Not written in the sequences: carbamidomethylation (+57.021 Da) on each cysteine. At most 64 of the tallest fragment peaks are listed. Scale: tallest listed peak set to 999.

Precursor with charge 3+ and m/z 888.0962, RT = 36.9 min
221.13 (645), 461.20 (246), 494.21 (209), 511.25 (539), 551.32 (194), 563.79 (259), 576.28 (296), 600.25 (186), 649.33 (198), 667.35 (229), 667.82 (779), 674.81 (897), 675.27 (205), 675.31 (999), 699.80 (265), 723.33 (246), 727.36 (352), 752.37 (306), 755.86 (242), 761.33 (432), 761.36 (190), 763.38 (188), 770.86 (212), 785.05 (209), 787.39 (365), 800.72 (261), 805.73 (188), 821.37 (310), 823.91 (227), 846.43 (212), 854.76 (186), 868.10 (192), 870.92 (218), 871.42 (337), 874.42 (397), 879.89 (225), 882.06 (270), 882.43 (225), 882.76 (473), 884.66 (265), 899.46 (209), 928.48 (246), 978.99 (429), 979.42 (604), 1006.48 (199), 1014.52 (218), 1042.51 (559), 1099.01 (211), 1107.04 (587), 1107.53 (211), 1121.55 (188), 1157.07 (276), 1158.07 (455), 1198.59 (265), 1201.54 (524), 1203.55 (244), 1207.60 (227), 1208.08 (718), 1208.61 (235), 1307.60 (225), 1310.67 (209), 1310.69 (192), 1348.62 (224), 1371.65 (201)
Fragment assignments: -
Matches: none found
Precursor neutral mass: 2661.267 Da

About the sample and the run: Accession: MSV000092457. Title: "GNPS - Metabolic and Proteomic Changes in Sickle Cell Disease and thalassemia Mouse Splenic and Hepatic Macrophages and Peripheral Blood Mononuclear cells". The analysed material came from Mus musculus. Macrophages isolated from spleen and liver, plus peripheral blood mononuclear cells, from mice; metabolomic and proteomic LC-MS on a timsTOF Pro 2. Conditions of this sample: material: spleen macrophages; health: beta-thalassemia; genotype: Hbbth3/+ (heterozygous beta1/beta2 globin deletion). The digestion used trypsin. Data were collected on timsTOF Pro 2.